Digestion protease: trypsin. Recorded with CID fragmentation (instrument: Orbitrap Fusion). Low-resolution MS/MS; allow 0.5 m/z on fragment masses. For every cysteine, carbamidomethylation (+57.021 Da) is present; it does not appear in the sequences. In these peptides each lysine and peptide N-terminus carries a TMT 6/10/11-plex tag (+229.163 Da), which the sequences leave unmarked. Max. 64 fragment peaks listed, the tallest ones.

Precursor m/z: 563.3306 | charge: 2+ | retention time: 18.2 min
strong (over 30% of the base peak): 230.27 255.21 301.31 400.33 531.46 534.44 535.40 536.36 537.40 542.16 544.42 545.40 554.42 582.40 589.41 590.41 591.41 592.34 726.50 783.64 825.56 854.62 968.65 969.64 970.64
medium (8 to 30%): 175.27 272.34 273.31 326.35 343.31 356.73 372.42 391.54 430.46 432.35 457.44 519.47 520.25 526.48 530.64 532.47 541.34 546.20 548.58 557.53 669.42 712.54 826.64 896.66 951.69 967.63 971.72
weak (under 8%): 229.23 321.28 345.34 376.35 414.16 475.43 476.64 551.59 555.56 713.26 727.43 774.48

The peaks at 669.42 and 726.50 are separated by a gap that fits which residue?
The gap is 57.08, which matches glycine (G), residue mass 57.02.

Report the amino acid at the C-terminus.
R (arginine).

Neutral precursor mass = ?
Result 1124.647 Da; calc: (m/z − 1.00728) × 2.

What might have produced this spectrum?
1. AVGSPAAAPR (99%)

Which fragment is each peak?
y1 175.27
y2 272.34
a1 273.31
b1 301.31
y3-NH3 or y7-H2O++ 326.35
y3 343.31
a2 372.42
b2 400.33
b3 457.44
b4-H2O 526.48
b4 544.42
prec-H2O++ 554.42
y6 582.40
y7 669.42
b6 712.54
y8 726.50
y8 isotope 727.43
b7 783.64
y9 825.56
y9 isotope 826.64
b8 854.62
b9 951.69

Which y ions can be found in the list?
y1, y2, y3, y6, y7, y8 and y9.